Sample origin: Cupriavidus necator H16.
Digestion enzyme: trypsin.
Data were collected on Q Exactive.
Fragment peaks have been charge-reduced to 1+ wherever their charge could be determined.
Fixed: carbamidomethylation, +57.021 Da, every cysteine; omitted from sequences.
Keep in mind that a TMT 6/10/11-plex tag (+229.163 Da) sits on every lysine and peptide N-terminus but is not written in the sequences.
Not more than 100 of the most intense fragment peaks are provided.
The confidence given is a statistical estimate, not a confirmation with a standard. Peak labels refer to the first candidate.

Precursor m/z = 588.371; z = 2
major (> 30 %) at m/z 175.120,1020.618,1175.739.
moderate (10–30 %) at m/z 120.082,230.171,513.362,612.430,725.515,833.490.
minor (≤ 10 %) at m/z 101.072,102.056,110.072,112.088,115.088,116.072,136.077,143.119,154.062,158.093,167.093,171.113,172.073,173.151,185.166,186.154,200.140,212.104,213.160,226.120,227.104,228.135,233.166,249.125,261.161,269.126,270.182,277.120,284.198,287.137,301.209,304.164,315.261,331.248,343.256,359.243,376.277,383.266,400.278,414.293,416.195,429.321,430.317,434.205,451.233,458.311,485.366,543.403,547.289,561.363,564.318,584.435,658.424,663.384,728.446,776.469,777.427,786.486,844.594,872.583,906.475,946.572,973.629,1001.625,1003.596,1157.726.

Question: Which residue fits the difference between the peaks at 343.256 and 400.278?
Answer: That is a gap of 57.022, so it matches glycine (G) (residue mass 57.021).

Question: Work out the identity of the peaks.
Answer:
175.120  y1 +R
304.164  y2 +E
451.233  y3 +F
564.318  y4 +L
663.384  y5 +V
776.469  y6 +L
833.490  y7 +G
343.256  b1 +L
400.278  b2 +G
513.362  b3 +L
612.430  b4 +V
725.515  b5 +L
872.583  b6 +F
1001.625  b7 +E
158.093  y1-NH3
287.137  y2-NH3
434.205  y3-NH3
547.289  y4-NH3
315.261  a1
485.366  a3
584.435  a4
844.594  a6
973.629  a7
1175.739  precursor
270.182  GLV internal
383.266  GLVL internal
102.056  imm E
112.088  imm R-NH3
120.082  imm F
230.171  tag ion

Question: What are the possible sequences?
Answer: {"LGLVLFER": "firm"}